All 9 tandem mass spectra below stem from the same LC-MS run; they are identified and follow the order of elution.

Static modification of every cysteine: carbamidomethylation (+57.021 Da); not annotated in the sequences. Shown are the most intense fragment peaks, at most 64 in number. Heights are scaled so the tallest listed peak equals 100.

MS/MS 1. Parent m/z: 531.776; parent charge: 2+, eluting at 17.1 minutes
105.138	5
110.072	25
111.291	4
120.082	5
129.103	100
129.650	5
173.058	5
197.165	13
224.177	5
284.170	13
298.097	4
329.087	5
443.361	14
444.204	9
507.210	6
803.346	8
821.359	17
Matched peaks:
284.170: y2 +HK
444.204: y3 +C
821.359: y6 +FTE
129.103: y1-H2O
803.346: y6-H2O
224.177: b2-H2O
110.072: Imm-H
120.082: Imm-F
Best candidate: KIFTECHK (90%)
Calculated mass: 1061.5328 Da | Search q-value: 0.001 | Order taken from the database: K1-I2, F3-E5, H7-K8

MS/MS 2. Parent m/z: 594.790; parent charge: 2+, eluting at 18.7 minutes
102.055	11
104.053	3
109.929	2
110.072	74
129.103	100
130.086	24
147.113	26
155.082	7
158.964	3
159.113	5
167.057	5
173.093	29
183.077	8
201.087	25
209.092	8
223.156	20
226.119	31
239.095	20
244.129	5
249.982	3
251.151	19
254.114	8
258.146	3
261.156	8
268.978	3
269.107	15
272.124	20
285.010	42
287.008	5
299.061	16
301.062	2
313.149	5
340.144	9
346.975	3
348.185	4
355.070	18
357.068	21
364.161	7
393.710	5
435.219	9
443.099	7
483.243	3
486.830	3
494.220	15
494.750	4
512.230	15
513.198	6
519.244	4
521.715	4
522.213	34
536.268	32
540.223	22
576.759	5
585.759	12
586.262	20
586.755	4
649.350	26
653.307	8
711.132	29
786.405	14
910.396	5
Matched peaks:
147.113: y1 +K
261.156: y2 +N
348.185: y3 +S
435.219: y4 +S
536.268: y5 +T
649.350: y6 +I
786.405: y7 +H
393.710: y7^2
494.750: y9^2 +AM
201.087: b2 +EA
272.124: b3 +A
540.223: b5 +MH
653.307: b6 +I
129.103: y1-H2O
130.086: y1-NH3
519.244: y5-NH3
183.077: b2-H2O
254.114: b3-H2O
522.213: b5-H2O
910.396: b9-H2O
102.055: a1
173.093: a2
244.129: a3
512.230: a5
223.156: int. HI-CO
251.151: int. HI
269.107: int. MH
340.144: int. AMH
104.053: Imm-M
110.072: Imm-H
Best candidate: EAAMHITSSNK (99%)
Calculated mass: 1187.5605 Da | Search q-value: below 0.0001 | Order taken from the database: E1-A2

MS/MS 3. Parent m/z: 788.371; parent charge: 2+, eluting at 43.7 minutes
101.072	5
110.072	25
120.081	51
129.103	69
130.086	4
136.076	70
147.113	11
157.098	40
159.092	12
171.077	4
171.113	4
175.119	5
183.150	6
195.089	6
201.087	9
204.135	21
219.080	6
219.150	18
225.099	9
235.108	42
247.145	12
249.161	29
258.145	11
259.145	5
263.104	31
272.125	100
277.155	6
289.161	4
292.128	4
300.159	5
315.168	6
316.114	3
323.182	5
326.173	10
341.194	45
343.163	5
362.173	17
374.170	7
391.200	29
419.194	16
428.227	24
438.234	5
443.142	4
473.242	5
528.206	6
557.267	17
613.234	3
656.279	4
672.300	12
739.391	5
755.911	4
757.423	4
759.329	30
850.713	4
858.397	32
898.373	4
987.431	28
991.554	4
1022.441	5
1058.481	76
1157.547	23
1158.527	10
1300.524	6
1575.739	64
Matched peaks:
147.113: y1 +K
204.135: y2 +G
341.194: y3 +H
428.227: y4 +S
557.267: y5 +E
672.300: y6 +D
759.329: y7 +S
858.397: y8 +V
987.431: y9 +E
1058.481: y10 +A
1157.547: y11 +V
157.098: b2 +GV
272.125: b3 +D
419.194: b4 +F
130.086: y1-NH3
323.182: y3-H2O
129.103: a2
391.200: a4
1575.739: p
171.113: int. VA
195.089: int. HG
201.087: int. AE
219.150: int. FV-CO
225.099: int. SH
235.108: int. DF-CO
247.145: int. FV
263.104: int. DF
300.159: int. VAE
362.173: int. VDF
110.072: Imm-H
120.081: Imm-F
Best candidate: GVDFVAEVSDESHGK (99%)
Calculated mass: 1574.7213 Da | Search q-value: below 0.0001 | Order taken from the database: G1-V2

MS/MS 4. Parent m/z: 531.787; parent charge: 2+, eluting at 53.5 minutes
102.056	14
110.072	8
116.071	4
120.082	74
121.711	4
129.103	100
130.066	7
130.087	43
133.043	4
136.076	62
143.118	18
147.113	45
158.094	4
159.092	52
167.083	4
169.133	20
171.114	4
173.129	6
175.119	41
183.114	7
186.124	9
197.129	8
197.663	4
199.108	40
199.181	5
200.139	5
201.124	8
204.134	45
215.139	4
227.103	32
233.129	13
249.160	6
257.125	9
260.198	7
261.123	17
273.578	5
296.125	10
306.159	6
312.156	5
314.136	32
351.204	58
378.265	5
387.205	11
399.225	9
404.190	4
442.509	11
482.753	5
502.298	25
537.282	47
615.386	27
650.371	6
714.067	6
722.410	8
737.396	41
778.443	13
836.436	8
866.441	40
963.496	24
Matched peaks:
147.113: y1 +K
204.134: y2 +G
351.204: y3 +F
537.282: y4 +W
650.371: y5 +I
737.396: y6 +S
866.441: y7 +E
963.496: y8 +P
197.129: b2 +VP
129.103: y1-H2O
130.087: y1-NH3
186.124: y2-H2O
169.133: a2
173.129: int. SI-CO
183.114: int. SI-H2O
199.108: int. PE-CO
201.124: int. SI
227.103: int. PE
296.125: int. PES-H2O
314.136: int. PES
387.205: int. SIW
102.056: Imm-E
120.082: Imm-F
159.092: Imm-W
Best candidate: VPESIWFGK (99%)
Calculated mass: 1061.5546 Da | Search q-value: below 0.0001 | Order taken from the database: none

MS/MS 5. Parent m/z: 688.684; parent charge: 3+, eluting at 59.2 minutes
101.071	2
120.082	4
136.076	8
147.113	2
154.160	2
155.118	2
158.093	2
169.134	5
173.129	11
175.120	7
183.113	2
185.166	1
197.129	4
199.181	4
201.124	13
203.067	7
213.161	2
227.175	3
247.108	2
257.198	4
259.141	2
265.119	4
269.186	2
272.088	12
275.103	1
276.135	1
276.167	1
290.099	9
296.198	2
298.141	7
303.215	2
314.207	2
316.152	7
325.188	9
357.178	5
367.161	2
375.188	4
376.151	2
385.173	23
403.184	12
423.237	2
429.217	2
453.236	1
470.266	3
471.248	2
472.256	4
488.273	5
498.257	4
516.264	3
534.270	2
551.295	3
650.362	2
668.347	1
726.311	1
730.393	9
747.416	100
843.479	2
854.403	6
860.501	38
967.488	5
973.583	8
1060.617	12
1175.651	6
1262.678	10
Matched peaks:
147.113: y1 +K
303.215: y2 +R
854.403: y7
967.488: y8 +L
275.103: b2-H2O
376.151: b3-H2O
265.119: a2
136.076: Imm-Y
Best candidate: EYTVLYNTILGESYDRK (90%)
Calculated mass: 2063.0211 Da | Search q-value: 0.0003 | Order taken from the database: E1-I9, G11-D15
Likely also present: ISDSIIPVQFTR, 2+, precursor 688.39. Ions: y1 175.120, b2 201.124, y2 276.167, b3 316.152, b4 403.184, y3 423.237, b5 516.264, y4 551.295, y5 650.362, y6 747.416, y7 860.501, y8 973.583, y9 1060.617, y10 1175.651, y11 1262.678

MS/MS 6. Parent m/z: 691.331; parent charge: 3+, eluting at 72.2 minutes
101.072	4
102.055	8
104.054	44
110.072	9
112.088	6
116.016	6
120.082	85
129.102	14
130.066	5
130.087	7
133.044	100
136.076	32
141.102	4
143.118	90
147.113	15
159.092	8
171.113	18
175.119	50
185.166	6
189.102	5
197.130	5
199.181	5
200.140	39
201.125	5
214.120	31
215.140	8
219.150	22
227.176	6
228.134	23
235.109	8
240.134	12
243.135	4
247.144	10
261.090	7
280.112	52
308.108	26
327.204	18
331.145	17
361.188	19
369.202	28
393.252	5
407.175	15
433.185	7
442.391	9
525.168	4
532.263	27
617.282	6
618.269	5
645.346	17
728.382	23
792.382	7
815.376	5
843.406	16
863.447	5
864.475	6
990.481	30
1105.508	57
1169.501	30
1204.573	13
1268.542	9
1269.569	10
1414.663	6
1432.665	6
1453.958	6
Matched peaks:
175.119: y1 +R
369.202: y3 +GH
532.263: y4 +Y
645.346: y5 +L
792.382: y6 +M[Oxidation]
1169.501: y9 +DFD
171.113: b2 +GL
331.145: b3 +C
728.382: y6-CH4SO
843.406: y7-CH4SO
990.481: y8-CH4SO
1105.508: y9-CH4SO
1204.573: y10-CH4SO
143.118: a2
327.204: int. VNL
361.188: int. FVN
407.175: int. CFV
525.168: int. DFDM[Oxidation]
104.054: Imm-M
110.072: Imm-H
112.088: Imm-R-NH3
120.082: Imm-F
133.044: Imm-C(cam)
136.076: Imm-Y
Best candidate: GLCFVNLVDFDM[Oxidation]LYGHR (99%)
Calculated mass: 2070.9656 Da | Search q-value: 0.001 | Order taken from the database: G1-L2, F4-V8, D9-D11, G15-H16

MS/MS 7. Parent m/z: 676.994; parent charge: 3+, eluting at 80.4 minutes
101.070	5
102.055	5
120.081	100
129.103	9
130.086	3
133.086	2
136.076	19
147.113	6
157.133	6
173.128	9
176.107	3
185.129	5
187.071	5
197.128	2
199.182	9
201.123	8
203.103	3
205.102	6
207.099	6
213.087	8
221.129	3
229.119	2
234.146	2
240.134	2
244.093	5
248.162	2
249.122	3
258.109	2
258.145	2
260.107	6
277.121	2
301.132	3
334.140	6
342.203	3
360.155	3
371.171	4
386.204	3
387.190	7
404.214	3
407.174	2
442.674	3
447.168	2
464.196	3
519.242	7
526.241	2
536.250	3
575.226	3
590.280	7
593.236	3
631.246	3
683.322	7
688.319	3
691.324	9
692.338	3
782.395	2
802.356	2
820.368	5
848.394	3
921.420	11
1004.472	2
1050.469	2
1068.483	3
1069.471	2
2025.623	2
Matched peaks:
147.113: y1 +K
404.214: y3 +QE
519.242: y4 +D
590.280: y5 +A
691.324: y6 +T
820.368: y7 +E
921.420: y8 +T
1068.483: y9 +F
187.071: b2 +EG
334.140: b3 +F
593.236: b5 +MQ
848.394: b8 +IAA
129.103: y1-H2O
130.086: y1-NH3
258.145: y2-H2O
386.204: y3-H2O
387.190: y3-NH3
802.356: y7-H2O
1050.469: y9-H2O
447.168: b4-H2O
575.226: b5-H2O
688.319: b6-H2O
102.055: a1
157.133: int. IA-CO
185.129: int. IA
221.129: int. FT-CO
244.093: int. DQ
249.122: int. FT
258.109: int. QE
260.107: int. MQ
407.174: int. FMQ
464.196: int. GFMQ
101.070: Imm-Q
120.081: Imm-F
Best candidate: EGFMQIAAIFTETADQEK (99%)
Calculated mass: 2027.9510 Da | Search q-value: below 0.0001 | Order taken from the database: E1-G2, M4-Q5, I6-A8, Q16-E17

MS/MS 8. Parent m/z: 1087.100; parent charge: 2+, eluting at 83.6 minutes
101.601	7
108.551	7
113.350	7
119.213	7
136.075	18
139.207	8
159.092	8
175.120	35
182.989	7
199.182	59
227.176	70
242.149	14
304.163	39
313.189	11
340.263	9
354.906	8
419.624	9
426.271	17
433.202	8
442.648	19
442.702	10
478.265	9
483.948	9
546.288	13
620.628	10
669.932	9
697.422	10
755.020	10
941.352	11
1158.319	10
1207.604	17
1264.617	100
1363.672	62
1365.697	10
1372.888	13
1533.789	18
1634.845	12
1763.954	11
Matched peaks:
175.120: y1 +R
304.163: y2 +E
433.202: y3 +E
546.288: y4 +L
1207.604: y10
1264.617: y11 +G
1363.672: y12 +V
1533.789: y14 +GL
1634.845: y15 +T
227.176: b2 +II
340.263: b3 +I
697.422: b8
199.182: a2
242.149: int. IAG
313.189: int. IAGA
Best candidate: IIIAGATGLVGSTICSILEER (99%)
Calculated mass: 2172.1824 Da | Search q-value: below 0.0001 | Order taken from the database: A4-A6, S12-I17

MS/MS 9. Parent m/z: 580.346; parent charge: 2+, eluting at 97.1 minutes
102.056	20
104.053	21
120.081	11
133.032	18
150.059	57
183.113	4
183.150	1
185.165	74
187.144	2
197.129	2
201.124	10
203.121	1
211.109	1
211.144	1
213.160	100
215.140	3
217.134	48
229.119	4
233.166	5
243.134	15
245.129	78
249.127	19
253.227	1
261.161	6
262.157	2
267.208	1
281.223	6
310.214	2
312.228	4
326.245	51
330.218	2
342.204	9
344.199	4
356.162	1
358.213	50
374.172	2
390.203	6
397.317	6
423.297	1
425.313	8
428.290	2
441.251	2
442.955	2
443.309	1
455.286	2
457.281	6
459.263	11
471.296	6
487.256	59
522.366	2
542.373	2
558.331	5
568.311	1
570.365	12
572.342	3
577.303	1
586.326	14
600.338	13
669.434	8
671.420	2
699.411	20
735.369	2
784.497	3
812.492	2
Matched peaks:
150.059: y1 +M
249.127: y2 +V
213.160: b2 +LV
326.245: b3 +L
425.313: b4 +V
522.366: b5 +P
669.434: b6 +F
185.165: a2
397.317: a4
197.129: int. VP
201.124: int. EV-CO
211.109: int. EV-H2O
215.140: int. LE-CO
217.134: int. PF-CO
229.119: int. EV
233.166: int. FL-CO
243.134: int. LE
245.129: int. PF
261.161: int. FL
310.214: int. LVP
312.228: int. VLV
342.204: int. LEV
344.199: int. VPF
358.213: int. PFL
390.203: int. FLE
457.281: int. LVPF
487.256: int. PFLE
586.326: int. PFLEV
102.056: Imm-E
104.053: Imm-M
120.081: Imm-F
Best candidate: LVLVPFLEVM (90%); else LVIVPFLEVM (10%)
Calculated mass: 1158.6723 Da | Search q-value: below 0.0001 | Order taken from the database: L1-V2, L7-E8

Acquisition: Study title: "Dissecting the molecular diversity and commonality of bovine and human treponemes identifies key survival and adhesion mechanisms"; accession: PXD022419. Sample conditions: material: cell pellet. Proteins were proteolysed with trypsin. Recorded on Q Exactive.